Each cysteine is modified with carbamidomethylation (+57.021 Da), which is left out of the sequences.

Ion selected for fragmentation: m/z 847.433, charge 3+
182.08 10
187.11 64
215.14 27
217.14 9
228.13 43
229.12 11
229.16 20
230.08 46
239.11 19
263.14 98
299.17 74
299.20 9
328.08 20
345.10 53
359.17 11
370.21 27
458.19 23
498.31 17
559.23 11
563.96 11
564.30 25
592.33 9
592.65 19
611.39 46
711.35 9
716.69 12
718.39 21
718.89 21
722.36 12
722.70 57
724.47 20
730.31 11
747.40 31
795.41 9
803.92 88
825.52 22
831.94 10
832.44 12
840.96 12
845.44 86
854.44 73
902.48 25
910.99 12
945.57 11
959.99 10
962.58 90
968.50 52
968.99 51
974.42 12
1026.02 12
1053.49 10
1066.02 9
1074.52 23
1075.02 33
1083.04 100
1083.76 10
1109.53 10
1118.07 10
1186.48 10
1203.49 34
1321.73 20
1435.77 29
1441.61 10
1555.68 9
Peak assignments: 263.14 -> y2 +ML; 228.13 -> b2 +IN; 299.17 -> b3 +A; 370.21 -> b4 +A; 498.31 -> b5 +K; 611.39 -> b6 +I; 724.47 -> b7 +I; 825.52 -> b8 +T; 962.58 -> b9 +H; 1321.73 -> b12 +PN[Deamidated]F; 1435.77 -> b13 +N; 718.39 -> b13++; 803.92 -> b15++ +GN; 854.44 -> b16++ +T; 910.99 -> b17++ +L; 968.50 -> b18++ +D; 1083.04 -> b20++ +ND; 795.41 -> b15-NH3++; 845.44 -> b16-H2O++; 902.48 -> b17-NH3++; 959.99 -> b18-NH3++; 1074.52 -> b20-NH3++; 215.14 -> int. IT; 229.12 -> int. LD; 230.08 -> int. DN; 239.11 -> int. TH; 345.10 -> int. DND; 458.19 -> int. LDND; 718.89 -> b13++ isotope; 1075.02 -> b20-NH3++ isotope
Best candidate: INAAKIITHPN[Deamidated]FNGNTLDNDIML
Confidence: 50%
Could also be: INAAKIITHPNFN[Deamidated]GNTLDNDIML 45%
Protein: Trypsin (P00761); Protein positions: 73-95; Precursor neutral mass: 2539.277 Da

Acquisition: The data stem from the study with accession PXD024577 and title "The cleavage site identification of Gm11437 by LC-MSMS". The sample is from Mus musculus. The sample: strain: Sf9 cells; material: purified protein from culture medium (gel band); genotype: expression of mouse Gm11437-FLAG-His; extract: in-gel digestion. Peptides were produced with chymotrypsin as the protease. The mass spectrometer was Q Exactive.